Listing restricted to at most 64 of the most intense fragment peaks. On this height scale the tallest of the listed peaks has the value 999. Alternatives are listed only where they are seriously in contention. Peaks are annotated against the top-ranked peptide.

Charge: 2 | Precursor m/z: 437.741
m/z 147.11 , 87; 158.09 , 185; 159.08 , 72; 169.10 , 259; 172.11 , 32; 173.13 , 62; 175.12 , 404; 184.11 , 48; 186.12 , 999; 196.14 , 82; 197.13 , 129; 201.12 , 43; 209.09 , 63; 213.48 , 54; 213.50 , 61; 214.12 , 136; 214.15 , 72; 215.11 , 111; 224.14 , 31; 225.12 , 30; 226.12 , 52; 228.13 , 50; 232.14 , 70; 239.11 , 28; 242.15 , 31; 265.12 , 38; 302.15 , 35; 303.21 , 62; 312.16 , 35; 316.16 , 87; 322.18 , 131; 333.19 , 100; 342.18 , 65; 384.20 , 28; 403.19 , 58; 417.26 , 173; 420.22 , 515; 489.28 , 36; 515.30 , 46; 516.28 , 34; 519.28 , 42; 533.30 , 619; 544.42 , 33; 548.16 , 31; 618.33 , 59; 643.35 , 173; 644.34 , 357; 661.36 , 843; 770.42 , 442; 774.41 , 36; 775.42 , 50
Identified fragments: {"y1 +R": 175.12, "y2 +G": 232.14, "y3 +T": 333.19, "y4 +S": 420.22, "y5 +L": 533.30, "y6 +Q": 661.36, "b2 +NV": 214.12, "b3 +Q": 342.18, "y1-NH3": 158.09, "y2-NH3": 215.11, "y3-NH3": 316.16, "y4-NH3": 403.19, "y5-H2O": 515.30, "y5-NH3": 516.28, "y6-NH3": 644.34, "y6-H2O²⁺": 322.18, "a2": 186.12, "internal-TG": 159.08, "internal-LS-CO": 173.13, "internal-LS": 201.12, "internal-QL-CO": 214.15, "internal-VQ": 228.13, "internal-QL": 242.15}
Peptide call: NVQLSTGR
Est. probability: 99%
Elemental formula: C35H63N13O13
Intensity explained: 70%
Protein match: Histone-lysine N-methyltransferase 2D (KMT2D, O14686)
Location: 4471-4478
Species: Homo sapiens
Neutral mass: 873.467 Da
Order not fixed by the main ion series: N1-V2

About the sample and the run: Taxonomy: Homo sapiens. Digested with trypsin. The experiment used Q Exactive HF as its mass spectrometer. Where isotope peaks gave a fragment's charge, it was converted to its singly charged m/z.